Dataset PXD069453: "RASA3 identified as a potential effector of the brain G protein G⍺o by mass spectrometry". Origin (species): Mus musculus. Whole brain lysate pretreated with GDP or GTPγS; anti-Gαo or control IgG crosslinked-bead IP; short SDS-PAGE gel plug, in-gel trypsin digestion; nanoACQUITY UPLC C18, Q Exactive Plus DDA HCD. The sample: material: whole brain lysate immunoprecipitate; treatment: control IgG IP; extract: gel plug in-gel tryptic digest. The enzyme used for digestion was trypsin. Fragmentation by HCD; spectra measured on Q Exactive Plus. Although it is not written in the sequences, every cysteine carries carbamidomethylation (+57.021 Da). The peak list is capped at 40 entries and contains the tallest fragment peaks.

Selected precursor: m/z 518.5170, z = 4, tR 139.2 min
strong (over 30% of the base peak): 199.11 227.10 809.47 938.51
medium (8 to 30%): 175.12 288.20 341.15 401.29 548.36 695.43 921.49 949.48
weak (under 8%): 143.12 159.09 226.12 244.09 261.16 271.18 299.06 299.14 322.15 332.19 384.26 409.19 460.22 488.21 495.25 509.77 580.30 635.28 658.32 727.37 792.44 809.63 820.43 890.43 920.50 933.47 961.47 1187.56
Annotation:
mz,ion
261.16,y2
332.19,y3
495.25,y4
580.30,b4
658.32,y5
727.37,b5
890.43,b6
933.47,a7
961.47,b7
1187.56,b9
Leading candidate: (+26)-RHPYFYAPELLYYANK
Confidence: low
Neutral mass: 2070.039 Da